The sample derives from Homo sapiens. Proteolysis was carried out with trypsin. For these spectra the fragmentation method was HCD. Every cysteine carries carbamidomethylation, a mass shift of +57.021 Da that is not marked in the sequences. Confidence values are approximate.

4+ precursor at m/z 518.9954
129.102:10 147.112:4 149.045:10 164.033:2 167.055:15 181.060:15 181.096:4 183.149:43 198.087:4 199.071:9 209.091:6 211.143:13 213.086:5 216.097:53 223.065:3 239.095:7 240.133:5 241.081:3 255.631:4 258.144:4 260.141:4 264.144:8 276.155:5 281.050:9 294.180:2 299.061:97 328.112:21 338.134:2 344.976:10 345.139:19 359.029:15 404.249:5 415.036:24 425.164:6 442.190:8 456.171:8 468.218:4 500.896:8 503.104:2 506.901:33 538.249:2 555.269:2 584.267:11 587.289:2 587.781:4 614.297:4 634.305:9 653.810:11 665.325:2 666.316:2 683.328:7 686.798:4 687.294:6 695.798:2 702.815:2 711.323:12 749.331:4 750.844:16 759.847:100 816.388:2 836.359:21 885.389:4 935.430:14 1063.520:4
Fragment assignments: y1 (147.112) | y2 (276.155) | y3 (404.249) | y4^2+ (260.141) | y5 (634.305) | y6 (749.331) | y7 (836.359) | y8 (935.430) | y8^2+ (468.218) | y9 (1063.520) | y11^2+ (653.810) | y12^2+ (711.323) | y13^2+ (759.847) | y13^3+ (506.901) | y14^2+ (816.388) | b2 (216.097) | b3 (345.139) | b4 (442.190) | b5 (555.269) | y1-H2O (129.102) | y2-H2O (258.144) | y10-H2O^2+ (587.289) | y10-NH3^2+ (587.781) | y12-NH3^2+ (702.815) | y13-H2O^2+ (750.844) | b2-H2O (198.087) | b2-NH3 (199.071) | b3-NH3 (328.112) | b4-NH3 (425.164) | b5-NH3 (538.249) | internal-PI-CO (183.149) | internal-PI (211.143) | internal-PD (213.086) | internal-PDDQ (456.171) | internal-PDDQK (584.267)
Suggested sequence: SQEPIPDDQKVSDDDKEK
Confidence: 99%
Not ruled out: none found
Modifications: none
Precursor error: -1.0 ppm
From protein: Protein LYRIC (MTDH, Q86UE4)
Residues: 415-432
Taxon: Homo sapiens
Order not fixed by the main ion series: S1-Q2, D8-Q9